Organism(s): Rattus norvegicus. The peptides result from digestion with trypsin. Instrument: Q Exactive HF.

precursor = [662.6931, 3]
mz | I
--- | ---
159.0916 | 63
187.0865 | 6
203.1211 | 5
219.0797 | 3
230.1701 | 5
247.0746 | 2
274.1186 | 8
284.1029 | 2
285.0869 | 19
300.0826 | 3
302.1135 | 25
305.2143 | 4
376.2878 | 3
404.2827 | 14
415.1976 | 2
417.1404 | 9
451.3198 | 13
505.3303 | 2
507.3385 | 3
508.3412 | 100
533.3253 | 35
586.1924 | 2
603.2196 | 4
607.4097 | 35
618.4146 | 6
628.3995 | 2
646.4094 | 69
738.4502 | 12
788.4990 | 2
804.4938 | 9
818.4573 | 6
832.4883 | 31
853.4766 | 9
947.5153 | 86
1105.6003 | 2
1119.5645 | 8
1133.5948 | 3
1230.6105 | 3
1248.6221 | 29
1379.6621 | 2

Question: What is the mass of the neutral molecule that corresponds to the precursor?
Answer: A neutral mass of 1985.057 Da follows from (m/z − 1.00728) × 3.

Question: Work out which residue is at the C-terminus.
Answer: Lysine [K].

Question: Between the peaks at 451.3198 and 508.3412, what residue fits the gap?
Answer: Gap of 57.0214 observed, consistent with residue mass 57.0215 for glycine (G).

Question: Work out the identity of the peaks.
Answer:
- y1, 451.3198
- y2, 508.3412
- y3, 607.4097
- y4, 738.4502
- y5, 853.4766
- b1, 404.2827
- b2, 533.3253
- b3, 646.4094
- b4, 832.4883
- b5, 947.5153
- b6, 1133.5948
- b7, 1248.6221
- b8, 1379.6621
- b3-H2O, 628.3995
- b7-H2O, 1230.6105
- a1, 376.2878
- a2, 505.3303
- a3, 618.4146
- a4, 804.4938
- a6, 1105.6003
- int(DM-CO), 219.0797
- int(DM), 247.0746
- int(WD-CO), 274.1186
- int(WD), 302.1135
- int(LWD), 415.1976
- int(DWD), 417.1404
- int(WDWD), 603.2196
- immonium W, 159.0916
- tag ion, 305.2143

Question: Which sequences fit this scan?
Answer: (+304.21)-VELWDWDMVGK(+304.21), 0.99

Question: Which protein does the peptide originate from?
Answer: RAS protein activator like 1 (Rasal1, D3ZHY9), residues 198 to 208.